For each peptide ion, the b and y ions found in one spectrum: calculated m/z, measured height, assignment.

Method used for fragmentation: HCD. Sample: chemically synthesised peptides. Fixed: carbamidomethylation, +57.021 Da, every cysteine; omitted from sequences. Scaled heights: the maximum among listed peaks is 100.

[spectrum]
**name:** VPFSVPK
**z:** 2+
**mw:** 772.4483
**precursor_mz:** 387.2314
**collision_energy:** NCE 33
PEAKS
- 147.113/34 y1
- 197.128/10 b2
- 244.166/100 y2
- 337.697/33 y6++
- 343.234/6 y3
- 344.197/1 b3
- 430.266/17 y4
- 431.229/12 b4
- 530.297/1 b5
- 577.334/29 y5
- 674.387/13 y6

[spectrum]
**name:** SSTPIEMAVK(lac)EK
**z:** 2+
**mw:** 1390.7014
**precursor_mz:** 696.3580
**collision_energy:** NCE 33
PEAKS
- 147.113/31 y1
- 276.155/13 y2
- 476.271/36 y3
- 558.802/40 y9++
- 575.340/18 y4
- 609.326/11 y10++
- 646.377/25 y5
- 777.417/45 y6
- 906.460/100 y7
- 1019.544/38 y8
- 1116.597/63 y9

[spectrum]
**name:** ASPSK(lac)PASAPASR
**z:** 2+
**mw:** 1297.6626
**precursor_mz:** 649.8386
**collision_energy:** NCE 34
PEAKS
- 159.076/1 b2
- 175.119/2 y1
- 256.129/1 b3
- 262.151/1 y2
- 330.177/1 y7++
- 333.188/1 y3
- 343.161/1 b4
- 378.704/3 y8++
- 430.241/5 y4
- 478.762/5 y9++
- 501.278/3 y5
- 522.278/1 y10++
- 543.277/2 b5
- 570.804/12 y11++
- 588.310/5 y6
- 614.320/1 y12++
- 640.330/1 b6
- 659.347/5 y7
- 711.367/1 b7
- 756.400/100 y8
- 798.399/1 b8
- 869.436/1 b9
- 956.516/5 y9
- 1043.548/7 y10
- 1140.601/4 y11

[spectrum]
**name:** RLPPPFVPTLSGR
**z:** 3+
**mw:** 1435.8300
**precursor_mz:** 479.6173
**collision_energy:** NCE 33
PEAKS
- 175.119/5 y1
- 184.126/18 b3++
- 232.140/2 y2
- 232.653/33 b4++
- 270.192/13 b2
- 281.179/9 b5++
- 315.682/26 y6++
- 319.172/7 y3
- 354.713/1 b6++
- 365.216/1 y7++
- 367.245/12 b3
- 432.257/17 y4
- 464.298/2 b4
- 533.304/27 y5
- 561.351/1 b5
- 630.357/100 y6
- 708.419/69 b6
- 729.425/5 y7
- 807.488/13 b7
- 876.494/2 y8
- 973.547/1 y9